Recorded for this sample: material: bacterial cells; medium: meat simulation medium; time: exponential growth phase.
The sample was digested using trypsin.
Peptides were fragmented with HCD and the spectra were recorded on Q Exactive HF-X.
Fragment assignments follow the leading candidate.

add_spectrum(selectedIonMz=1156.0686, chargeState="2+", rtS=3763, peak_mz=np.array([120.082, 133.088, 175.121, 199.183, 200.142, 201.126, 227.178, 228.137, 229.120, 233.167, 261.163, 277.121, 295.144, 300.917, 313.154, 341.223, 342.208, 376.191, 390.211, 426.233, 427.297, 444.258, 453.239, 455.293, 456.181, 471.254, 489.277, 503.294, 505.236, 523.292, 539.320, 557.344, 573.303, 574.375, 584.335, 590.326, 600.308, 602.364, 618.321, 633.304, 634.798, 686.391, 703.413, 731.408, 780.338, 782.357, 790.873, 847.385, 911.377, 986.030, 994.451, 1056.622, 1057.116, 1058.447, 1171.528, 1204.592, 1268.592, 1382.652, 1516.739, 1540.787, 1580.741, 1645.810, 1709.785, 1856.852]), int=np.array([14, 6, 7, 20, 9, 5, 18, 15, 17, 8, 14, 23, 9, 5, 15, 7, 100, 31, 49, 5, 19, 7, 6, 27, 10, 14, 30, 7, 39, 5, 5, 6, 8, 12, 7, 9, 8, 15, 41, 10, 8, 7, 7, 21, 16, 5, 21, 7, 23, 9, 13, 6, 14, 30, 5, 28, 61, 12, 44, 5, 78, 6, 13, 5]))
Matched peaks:
- b3, 342.208
- y14, 1580.741
- y11, 1268.592
- y4, 390.211
- y14-CH4SO, 1516.739
- y5, 505.236
- DLF internal, 376.191
- IDLF internal, 489.277
- y9, 1058.447
- y11-CH4SO, 1204.592
- b4, 455.293
- FE internal, 277.121
- y8, 911.377
- b6, 731.408
- y14++, 790.873
- a2, 199.183
- a4, 427.297
- b2, 227.178
- ID internal, 229.120
- y7, 780.338
- PTN internal, 313.154
- b5, 602.364
- LF internal, 261.163
- F immonium, 120.082
- y15, 1709.785
- y9-CH4SO, 994.451
- y12, 1382.652
- y6, 633.304
- PTN-H2O internal, 295.144
- y11++, 634.798
- LF-CO internal, 233.167
- y1, 175.121
- y8-CH4SO, 847.385
- a6, 703.413
- PTNPI internal, 523.292
- ID-CO internal, 201.126
- y14-NH3++, 782.357
- y10, 1171.528
- y16, 1856.852
Possible identities:
1) LIDLFEPTNPIFMM[Oxidation]QDSGAR: fairly confident
Elemental formula: C102H159N25O32S2
Mass error: +8.7 ppm
Matched intensity: 79%
Bond coverage: 15 of 19